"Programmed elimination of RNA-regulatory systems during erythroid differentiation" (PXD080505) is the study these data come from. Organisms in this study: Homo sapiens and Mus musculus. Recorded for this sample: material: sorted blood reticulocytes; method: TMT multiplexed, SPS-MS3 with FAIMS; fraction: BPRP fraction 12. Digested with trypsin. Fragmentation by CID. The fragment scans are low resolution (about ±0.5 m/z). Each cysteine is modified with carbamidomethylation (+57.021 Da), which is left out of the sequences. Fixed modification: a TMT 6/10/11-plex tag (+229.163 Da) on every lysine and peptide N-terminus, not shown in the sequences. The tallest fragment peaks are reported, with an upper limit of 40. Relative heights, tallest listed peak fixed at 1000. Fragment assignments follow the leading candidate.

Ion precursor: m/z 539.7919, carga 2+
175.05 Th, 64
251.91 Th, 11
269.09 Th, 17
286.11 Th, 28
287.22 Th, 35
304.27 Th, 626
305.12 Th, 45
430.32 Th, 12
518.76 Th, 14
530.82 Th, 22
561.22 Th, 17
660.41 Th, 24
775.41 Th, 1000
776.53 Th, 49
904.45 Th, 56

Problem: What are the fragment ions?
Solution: b5+ at 775.41; y2+ at 304.27; y1+ at 175.05; b6+ at 904.45; b5+ iso1 at 776.53; y2-NH3+ at 287.22; y2-H2O+ at 286.11; b4+ at 660.41; precursor-H2O++ at 530.82; b3+ at 561.22; b2+ at 430.32

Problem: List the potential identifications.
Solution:
1. SLMVDER (98%)

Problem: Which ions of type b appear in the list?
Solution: b2, b3, b4, b5 and b6.